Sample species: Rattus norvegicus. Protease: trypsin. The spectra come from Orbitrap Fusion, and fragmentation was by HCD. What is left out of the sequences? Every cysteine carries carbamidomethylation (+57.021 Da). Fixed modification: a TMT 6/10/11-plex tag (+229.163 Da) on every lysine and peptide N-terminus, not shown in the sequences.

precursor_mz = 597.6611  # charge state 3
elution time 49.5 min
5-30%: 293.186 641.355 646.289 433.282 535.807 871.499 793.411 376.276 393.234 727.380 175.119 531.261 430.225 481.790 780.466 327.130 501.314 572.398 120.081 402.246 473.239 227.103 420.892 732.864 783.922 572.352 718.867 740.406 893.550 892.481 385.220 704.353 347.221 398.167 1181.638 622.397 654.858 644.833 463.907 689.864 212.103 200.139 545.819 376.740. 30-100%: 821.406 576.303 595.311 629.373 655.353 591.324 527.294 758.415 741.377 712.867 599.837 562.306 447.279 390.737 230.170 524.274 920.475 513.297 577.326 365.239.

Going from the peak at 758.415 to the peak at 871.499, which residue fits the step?
Gap of 113.084 observed, consistent with residue mass 113.084 for leucine or isoleucine (L/I).

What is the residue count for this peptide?
It has 14 residues.

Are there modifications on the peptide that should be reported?
No.

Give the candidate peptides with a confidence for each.
YMAPEVLEGAVNLR (very high, 99%)

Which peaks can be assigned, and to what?
  175.119 y1
  230.170 cleaved tag
  365.239 a1
  385.220 y3-NH3
  393.234 b1
  402.246 y3
  501.314 y4
  524.274 b2
  572.352 y5
  595.311 b3
  629.373 y6
  740.406 y7-H2O
  758.415 y7
  793.411 a5
  821.406 b5
  871.499 y8
  892.481 a6
  920.475 b6

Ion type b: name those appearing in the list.
b1, b2, b3, b5 and b6.

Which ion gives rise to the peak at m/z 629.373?
The peak at m/z 629.373 is y6: the last 6 residues (GAVNLR), charge 1+.